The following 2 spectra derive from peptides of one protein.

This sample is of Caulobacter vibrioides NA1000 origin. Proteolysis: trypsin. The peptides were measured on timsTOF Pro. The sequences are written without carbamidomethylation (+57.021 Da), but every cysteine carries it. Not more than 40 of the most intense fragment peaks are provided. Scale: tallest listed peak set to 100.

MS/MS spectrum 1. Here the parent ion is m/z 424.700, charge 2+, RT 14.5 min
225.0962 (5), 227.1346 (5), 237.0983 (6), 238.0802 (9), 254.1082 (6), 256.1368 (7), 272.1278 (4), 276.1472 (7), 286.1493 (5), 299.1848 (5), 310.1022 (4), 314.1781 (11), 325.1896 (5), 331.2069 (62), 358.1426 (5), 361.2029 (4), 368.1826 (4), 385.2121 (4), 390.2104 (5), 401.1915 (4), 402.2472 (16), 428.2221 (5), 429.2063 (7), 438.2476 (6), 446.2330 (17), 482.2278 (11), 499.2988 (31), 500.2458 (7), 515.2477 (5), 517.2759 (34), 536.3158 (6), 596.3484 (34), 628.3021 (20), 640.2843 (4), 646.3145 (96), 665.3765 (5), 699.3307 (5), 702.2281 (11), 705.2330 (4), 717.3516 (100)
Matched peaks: 331.2069 = y(3) +GVR; 446.2330 = y(4) +D; 517.2759 = y(5) +A; 646.3145 = y(6) +E; 717.3516 = y(7) +A; 314.1781 = y(3)-NH3; 428.2221 = y(4)-H2O; 429.2063 = y(4)-NH3; 500.2458 = y(5)-NH3; 628.3021 = y(6)-H2O; 699.3307 = y(7)-H2O
Ranking:
  MAEADGVR (confident)

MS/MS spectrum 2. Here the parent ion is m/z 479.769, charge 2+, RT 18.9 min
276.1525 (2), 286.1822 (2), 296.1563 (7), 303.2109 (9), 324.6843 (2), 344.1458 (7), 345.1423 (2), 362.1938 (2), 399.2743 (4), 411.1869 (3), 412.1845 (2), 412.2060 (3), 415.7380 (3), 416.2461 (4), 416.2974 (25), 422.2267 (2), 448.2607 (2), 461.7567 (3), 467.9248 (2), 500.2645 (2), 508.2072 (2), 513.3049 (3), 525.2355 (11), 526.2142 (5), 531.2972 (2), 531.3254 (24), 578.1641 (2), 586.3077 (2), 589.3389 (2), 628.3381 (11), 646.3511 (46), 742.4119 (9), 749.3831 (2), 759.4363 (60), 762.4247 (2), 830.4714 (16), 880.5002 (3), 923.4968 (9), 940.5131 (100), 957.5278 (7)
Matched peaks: 303.2109 = y(2) +KR; 416.2974 = y(3) +L; 531.3254 = y(4) +D; 646.3511 = y(5) +D; 759.4363 = y(6) +L; 830.4714 = y(7) +A; 415.7380 = y(7)++; 399.2743 = y(3)-NH3; 628.3381 = y(5)-H2O; 742.4119 = y(6)-NH3; 296.1563 = b(3)-NH3; 411.1869 = b(4)-NH3; 525.2355 = b(5)-H2O; 526.2142 = b(5)-NH3; 344.1458 = internal-LDD
Ranking:
  QALDDLKR (confident)

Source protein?
Tryptophan halogenase (CCNA_01054, A0A0H3C8I7).

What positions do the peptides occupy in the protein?
MAEADGVR (167-174), QALDDLKR (464-471).

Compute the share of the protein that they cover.
The peptides cover 16 of the 499 residues, i.e. 3%.